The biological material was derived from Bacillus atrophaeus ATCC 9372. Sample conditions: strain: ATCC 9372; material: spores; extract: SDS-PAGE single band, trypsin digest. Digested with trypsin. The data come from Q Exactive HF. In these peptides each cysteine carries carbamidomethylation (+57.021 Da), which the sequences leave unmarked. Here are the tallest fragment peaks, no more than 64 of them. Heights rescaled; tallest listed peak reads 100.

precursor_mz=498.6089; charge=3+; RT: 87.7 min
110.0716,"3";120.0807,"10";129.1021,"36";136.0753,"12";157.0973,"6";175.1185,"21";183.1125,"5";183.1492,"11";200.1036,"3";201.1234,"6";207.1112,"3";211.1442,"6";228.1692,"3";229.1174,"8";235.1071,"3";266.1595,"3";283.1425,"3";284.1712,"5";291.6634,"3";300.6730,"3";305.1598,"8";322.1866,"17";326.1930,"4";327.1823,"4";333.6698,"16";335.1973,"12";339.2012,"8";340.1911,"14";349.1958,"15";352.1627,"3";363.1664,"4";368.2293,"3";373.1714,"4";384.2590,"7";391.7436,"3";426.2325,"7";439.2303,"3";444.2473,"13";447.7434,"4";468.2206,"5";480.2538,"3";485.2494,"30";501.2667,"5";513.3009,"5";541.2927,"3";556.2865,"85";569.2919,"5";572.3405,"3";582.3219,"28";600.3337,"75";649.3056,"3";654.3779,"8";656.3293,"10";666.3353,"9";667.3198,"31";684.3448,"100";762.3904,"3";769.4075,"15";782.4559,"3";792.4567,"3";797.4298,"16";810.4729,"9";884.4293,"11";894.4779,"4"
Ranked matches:
  GVKVDTPLQAYFR 0.99
Modifications: none
Molecular formula: C69H108N18O19
Monoisotopic mass: 1492.8038 Da
Error: +0.7 ppm
Explained intensity: 78%
From protein: FeS cluster formation protein (BATR1942_14250, A0ABM5M0W1)
Order not shown by the fragments: G1-V2, K3-V4, D5-T6
Fragment assignments: {"F immonium": 120.0807, "a2": 129.1021, "Y immonium": 136.0753, "b2": 157.0973, "y1": 175.1185, "internal-PL-28": 183.1492, "internal-QA": 200.1036, "internal-AY-28": 207.1112, "internal-PL": 211.1442, "internal-VK": 228.1692, "internal-AY": 235.1071, "b6-18^2": 291.6634, "b6^2": 300.6730, "y2-17": 305.1598, "y2": 322.1866, "internal-PLQ": 339.2012, "b7-18^2": 340.1911, "b7^2": 349.1958, "internal-QAY": 363.1664, "b4": 384.2590, "y7-17^2": 439.2303, "internal-KVDT": 444.2473, "y7^2": 447.7434, "y3-17": 468.2206, "y3": 485.2494, "y4": 556.2865, "a6": 572.3405, "b6-18": 582.3219, "b6": 600.3337, "y5-17": 667.3198, "y5": 684.3448, "b8-18": 792.4567, "y6": 797.4298, "b8": 810.4729, "y7": 894.4779}